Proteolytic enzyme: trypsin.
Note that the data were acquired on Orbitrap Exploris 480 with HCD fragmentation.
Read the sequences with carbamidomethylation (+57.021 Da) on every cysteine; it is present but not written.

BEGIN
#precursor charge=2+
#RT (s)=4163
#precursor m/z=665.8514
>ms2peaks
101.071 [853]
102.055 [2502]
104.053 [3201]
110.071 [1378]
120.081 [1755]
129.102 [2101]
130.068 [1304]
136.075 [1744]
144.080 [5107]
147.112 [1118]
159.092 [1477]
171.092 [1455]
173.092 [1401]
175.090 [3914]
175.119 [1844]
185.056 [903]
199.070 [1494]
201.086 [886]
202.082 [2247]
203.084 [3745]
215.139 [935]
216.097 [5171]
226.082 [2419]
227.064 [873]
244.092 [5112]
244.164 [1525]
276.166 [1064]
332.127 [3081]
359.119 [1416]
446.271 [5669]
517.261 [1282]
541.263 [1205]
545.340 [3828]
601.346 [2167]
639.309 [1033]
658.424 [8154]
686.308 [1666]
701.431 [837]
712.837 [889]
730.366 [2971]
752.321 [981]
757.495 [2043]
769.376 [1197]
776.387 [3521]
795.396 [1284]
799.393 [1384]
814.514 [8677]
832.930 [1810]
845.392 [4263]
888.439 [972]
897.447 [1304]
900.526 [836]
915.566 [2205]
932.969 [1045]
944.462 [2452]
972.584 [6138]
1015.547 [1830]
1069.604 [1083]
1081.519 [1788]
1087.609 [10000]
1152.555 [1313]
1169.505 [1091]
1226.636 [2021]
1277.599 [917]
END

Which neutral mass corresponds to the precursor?
That works out to 1329.688 Da: (m/z − 1.00728) × 2.

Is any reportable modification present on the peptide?
None to report.

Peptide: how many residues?
Peptide length = 13 residues.

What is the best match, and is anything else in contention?
1. NEDGTGVLVGLTR | 99%

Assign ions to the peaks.
ion	m/z
E immonium	102.055
y1	175.119
int(LT)	215.139
a2	216.097
b2-H2O	226.082
b2-NH3	227.064
b2	244.092
y2	276.166
b3	359.119
y4	446.271
y5	545.340
y6	658.424
y7	757.495
y8	814.514
y9	915.566
y10	972.584
y11-H2O	1069.604
y11	1087.609
Probable co-eluting peptide: MAELGTQLAHVDGGVPNMR (3+, m/z 666.00): b2 203.084, b3 332.127, y7 730.366, y8 845.392, y9 944.462, y10 1081.519, y11 1152.555